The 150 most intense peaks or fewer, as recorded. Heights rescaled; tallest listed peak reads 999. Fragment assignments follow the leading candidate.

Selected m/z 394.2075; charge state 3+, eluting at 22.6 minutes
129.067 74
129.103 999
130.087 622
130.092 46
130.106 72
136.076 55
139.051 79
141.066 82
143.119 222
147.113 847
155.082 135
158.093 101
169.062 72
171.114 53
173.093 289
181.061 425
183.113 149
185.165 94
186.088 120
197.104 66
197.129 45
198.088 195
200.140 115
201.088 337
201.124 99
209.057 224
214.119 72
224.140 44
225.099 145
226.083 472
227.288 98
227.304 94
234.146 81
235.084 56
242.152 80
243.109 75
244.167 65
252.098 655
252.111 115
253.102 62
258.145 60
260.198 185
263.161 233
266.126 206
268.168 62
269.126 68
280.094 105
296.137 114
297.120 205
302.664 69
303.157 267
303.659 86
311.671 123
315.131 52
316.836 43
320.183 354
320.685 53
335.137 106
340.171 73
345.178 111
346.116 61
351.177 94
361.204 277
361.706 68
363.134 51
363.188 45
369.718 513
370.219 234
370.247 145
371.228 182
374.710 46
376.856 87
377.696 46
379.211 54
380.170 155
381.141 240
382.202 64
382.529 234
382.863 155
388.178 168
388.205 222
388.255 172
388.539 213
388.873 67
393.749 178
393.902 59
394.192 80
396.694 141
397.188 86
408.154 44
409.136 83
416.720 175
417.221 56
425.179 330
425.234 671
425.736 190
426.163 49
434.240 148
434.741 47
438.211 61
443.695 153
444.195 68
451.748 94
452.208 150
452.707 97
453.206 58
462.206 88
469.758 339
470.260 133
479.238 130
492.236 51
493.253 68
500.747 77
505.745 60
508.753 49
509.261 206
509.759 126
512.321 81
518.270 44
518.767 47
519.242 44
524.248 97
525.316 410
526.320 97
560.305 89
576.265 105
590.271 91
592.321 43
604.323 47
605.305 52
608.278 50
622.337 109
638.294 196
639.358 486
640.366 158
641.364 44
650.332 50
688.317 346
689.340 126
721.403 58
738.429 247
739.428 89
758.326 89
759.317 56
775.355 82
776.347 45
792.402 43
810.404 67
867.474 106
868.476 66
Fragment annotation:
147.113 → y1 +K
260.198 → y2 +L
388.255 → y3 +Q
525.316 → y4 +H
263.161 → y4++
639.358 → y5 +N
320.183 → y5++
738.429 → y6 +V
369.718 → y6++
867.474 → y7 +E
434.240 → y7++
469.758 → y8++ +A
243.109 → b2 +QN
397.188 → b7++
129.103 → y1-H2O
130.087 → y1-NH3
370.247 → y3-H2O
371.228 → y3-NH3
622.337 → y5-NH3
311.671 → y5-NH3++
721.403 → y6-NH3
361.204 → y6-NH3++
425.234 → y7-H2O++
518.270 → y9-NH3++
225.099 → b2-H2O
226.083 → b2-NH3
296.137 → b3-H2O
297.120 → b3-NH3
425.179 → b4-H2O
426.163 → b4-NH3
524.248 → b5-H2O
638.294 → b6-H2O
775.355 → b7-H2O
388.178 → b7-H2O++
452.208 → b8-H2O++
508.753 → b9-H2O++
388.205 → precursor-H2O+++
158.093 → NA-CO internal
173.093 → AE-CO internal
186.088 → NA internal
201.088 → AE internal
214.119 → VN internal
242.152 → QL internal
252.111 → NH internal
266.126 → HQ internal
315.131 → NAE internal
351.177 → VNH internal
379.211 → HQL internal
380.170 → NHQ internal
479.238 → VNHQ internal
493.253 → NHQL internal
130.106 → y1-H2O 13C
320.685 → y5++ 13C
361.706 → y6-NH3++ 13C
370.219 → y6++ 13C
388.539 → precursor-H2O+++ 13C
388.873 → precursor-H2O+++ 13C2
425.736 → y7-H2O++ 13C
434.741 → y7++ 13C
452.707 → b8-H2O++ 13C
453.206 → b8-H2O++ 13C2
470.260 → y8++ 13C
518.767 → y9-NH3++ 13C
526.320 → y4 13C
640.366 → y5 13C
641.364 → y5 13C2
739.428 → y6 13C
868.476 → y7 13C
Call: QNAEVNHQLK (prob. 99%)
Molecular formula: C49H81N17O17
Calculated mass: 1179.5996 Da
Precursor mass error: +0.9 ppm
Observed mass: 1179.601 Da
Residues whose order the peaks leave open: Q1-N2

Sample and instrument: Material from Arabidopsis thaliana was analysed. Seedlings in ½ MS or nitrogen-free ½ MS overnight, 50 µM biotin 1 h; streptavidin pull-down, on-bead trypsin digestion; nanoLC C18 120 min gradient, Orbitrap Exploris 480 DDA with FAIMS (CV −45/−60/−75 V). The sample: strain: Col-0; material: seedlings, 7-day-old; extract: streptavidin pull-down of biotinylated proteins, on-bead trypsin digest. Proteolysis was carried out with trypsin. Instrument = Orbitrap Exploris 480; fragmentation = HCD.